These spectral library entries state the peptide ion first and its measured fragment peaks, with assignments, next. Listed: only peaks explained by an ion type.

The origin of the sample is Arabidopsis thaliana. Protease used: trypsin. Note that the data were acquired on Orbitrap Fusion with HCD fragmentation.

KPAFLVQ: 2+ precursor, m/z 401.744
1. m/z = 72.080 relInt = 416 ann = Imm-V
2. m/z = 84.044 relInt = 291 ann = Imm-Q-NH3
3. m/z = 84.080 relInt = 149 ann = Imm-K-NH3
4. m/z = 86.096 relInt = 659 ann = Imm-L/I
5. m/z = 101.071 relInt = 111 ann = Imm-Q
6. m/z = 120.081 relInt = 91 ann = Imm-F
7. m/z = 130.050 relInt = 916 ann = y1-NH3
8. m/z = 141.102 relInt = 37 ann = internal-PA-CO
9. m/z = 147.076 relInt = 1000 ann = y1
10. m/z = 169.097 relInt = 201 ann = internal-PA
11. m/z = 219.113 relInt = 42 ann = internal-AF
12. m/z = 226.155 relInt = 115 ann = b2
13. m/z = 233.166 relInt = 36 ann = internal-FL-CO
14. m/z = 246.145 relInt = 78 ann = y2
15. m/z = 261.161 relInt = 41 ann = internal-FL
16. m/z = 279.182 relInt = 122 ann = b3-H2O
17. m/z = 297.193 relInt = 97 ann = b3
18. m/z = 316.166 relInt = 397 ann = internal-PAF
19. m/z = 426.251 relInt = 27 ann = b4-H2O
20. m/z = 429.251 relInt = 217 ann = internal-PAFL
21. m/z = 444.262 relInt = 174 ann = b4
22. m/z = 529.351 relInt = 71 ann = a5
23. m/z = 557.346 relInt = 412 ann = b5
24. m/z = 628.420 relInt = 62 ann = a6
25. m/z = 656.414 relInt = 112 ann = b6
Match probability: 90%

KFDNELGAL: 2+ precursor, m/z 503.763
1. m/z = 84.081 relInt = 161 ann = Imm-K-NH3
2. m/z = 86.096 relInt = 1000 ann = Imm-L/I
3. m/z = 87.055 relInt = 43 ann = Imm-N
4. m/z = 88.039 relInt = 31 ann = Imm-D
5. m/z = 101.071 relInt = 66 ann = internal-GA-CO
6. m/z = 102.055 relInt = 27 ann = Imm-E
7. m/z = 120.081 relInt = 359 ann = Imm-F
8. m/z = 129.066 relInt = 73 ann = internal-GA
9. m/z = 132.102 relInt = 747 ann = y1
10. m/z = 171.113 relInt = 58 ann = internal-LG
11. m/z = 185.128 relInt = 45 ann = y2-H2O
12. m/z = 203.139 relInt = 172 ann = y2
13. m/z = 242.151 relInt = 26 ann = y3-H2O
14. m/z = 260.160 relInt = 34 ann = y3
15. m/z = 359.120 relInt = 47 ann = internal-DNE
16. m/z = 391.200 relInt = 25 ann = b3
17. m/z = 506.187 relInt = 38 ann = internal-FDNE
18. m/z = 616.272 relInt = 28 ann = b5-H2O
19. m/z = 617.258 relInt = 56 ann = b5-NH3
20. m/z = 634.284 relInt = 260 ann = b5
21. m/z = 730.342 relInt = 46 ann = b6-NH3
22. m/z = 747.370 relInt = 63 ann = b6
23. m/z = 776.395 relInt = 32 ann = a7
24. m/z = 786.380 relInt = 48 ann = b7-H2O
25. m/z = 787.362 relInt = 55 ann = b7-NH3
26. m/z = 804.389 relInt = 299 ann = b7
27. m/z = 847.432 relInt = 59 ann = a8
28. m/z = 857.411 relInt = 47 ann = b8-H2O
29. m/z = 858.398 relInt = 53 ann = b8-NH3
30. m/z = 875.426 relInt = 234 ann = b8
Match probability: 99%

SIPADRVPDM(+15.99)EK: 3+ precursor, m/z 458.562
1. m/z = 129.102 relInt = 87 ann = y1-H2O
2. m/z = 130.085 relInt = 65 ann = y1-NH3
3. m/z = 147.112 relInt = 144 ann = y1
4. m/z = 173.128 relInt = 1000 ann = a2
5. m/z = 201.123 relInt = 98 ann = b2
6. m/z = 276.154 relInt = 55 ann = y2
7. m/z = 359.194 relInt = 84 ann = y3-CH4SO
8. m/z = 391.858 relInt = 318 ann = y10^3+
9. m/z = 423.195 relInt = 112 ann = y3
10. m/z = 503.239 relInt = 67 ann = y8^2+
11. m/z = 506.757 relInt = 274 ann = y9-CH4SO^2+
12. m/z = 538.756 relInt = 368 ann = y9^2+
13. m/z = 555.284 relInt = 476 ann = y10-CH4SO^2+
14. m/z = 587.282 relInt = 496 ann = y10^2+
15. m/z = 635.268 relInt = 93 ann = y5
Match probability: 99%

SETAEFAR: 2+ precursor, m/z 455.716
1. m/z = 120.081 relInt = 107 ann = Imm-F
2. m/z = 173.092 relInt = 113 ann = internal-TA
3. m/z = 175.119 relInt = 185 ann = y1
4. m/z = 189.087 relInt = 719 ann = a2
5. m/z = 217.082 relInt = 392 ann = b2
6. m/z = 300.118 relInt = 112 ann = b3-H2O
7. m/z = 393.226 relInt = 393 ann = y3
8. m/z = 522.267 relInt = 473 ann = y4
9. m/z = 593.306 relInt = 561 ann = y5
10. m/z = 694.352 relInt = 1000 ann = y6
Match probability: 99%